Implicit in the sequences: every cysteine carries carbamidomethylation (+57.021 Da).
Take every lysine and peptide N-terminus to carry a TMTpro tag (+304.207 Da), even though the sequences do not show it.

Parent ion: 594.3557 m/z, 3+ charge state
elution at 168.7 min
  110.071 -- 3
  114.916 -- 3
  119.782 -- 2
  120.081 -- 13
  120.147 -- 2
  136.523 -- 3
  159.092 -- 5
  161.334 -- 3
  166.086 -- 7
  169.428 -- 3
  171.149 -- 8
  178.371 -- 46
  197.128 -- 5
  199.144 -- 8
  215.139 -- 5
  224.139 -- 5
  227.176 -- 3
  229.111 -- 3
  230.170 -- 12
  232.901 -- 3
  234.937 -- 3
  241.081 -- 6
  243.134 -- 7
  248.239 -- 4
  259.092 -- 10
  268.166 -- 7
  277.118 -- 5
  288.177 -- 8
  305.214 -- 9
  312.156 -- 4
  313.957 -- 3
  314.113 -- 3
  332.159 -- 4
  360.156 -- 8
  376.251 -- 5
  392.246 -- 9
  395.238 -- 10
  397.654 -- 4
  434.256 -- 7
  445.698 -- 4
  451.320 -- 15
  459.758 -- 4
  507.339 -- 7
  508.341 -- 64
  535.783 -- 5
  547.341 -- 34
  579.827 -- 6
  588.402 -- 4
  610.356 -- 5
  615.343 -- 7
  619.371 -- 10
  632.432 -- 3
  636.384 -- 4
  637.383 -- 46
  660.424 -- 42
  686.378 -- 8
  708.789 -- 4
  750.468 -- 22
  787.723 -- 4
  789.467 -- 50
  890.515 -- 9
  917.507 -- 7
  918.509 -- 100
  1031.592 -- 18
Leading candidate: ELLEELLEGK
P(correct): 0.99
Modifications: only the fixed ones
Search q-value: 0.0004
Protein match: Cingulin (Cgn, P59242)
Location: 462-471
Precursor neutral mass: 1780.045 Da
Order not fixed by the main ion series: none
Interpreted peaks:
  215.139 LE-CO internal
  227.176 LL internal
  241.081 EE-H2O internal
  243.134 LE internal
  259.092 EE internal
  305.214 whole tag
  434.256 b1
  451.320 y1
  508.341 y2
  547.341 b2
  619.371 y3-H2O
  632.432 a3
  637.383 y3
  660.424 b3
  750.468 y4
  789.467 b4
  890.515 a5
  918.509 b5
  1031.592 b6

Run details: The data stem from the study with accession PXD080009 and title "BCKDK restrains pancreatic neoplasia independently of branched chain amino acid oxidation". Source species: Mus musculus. Conditions of this sample: material: pancreas tissue; extract: phosphopeptide enrichment (Fe-NTA). Digestion was done with trypsin. The measurements used Orbitrap Fusion Lumos as the mass spectrometer and HCD for fragmentation.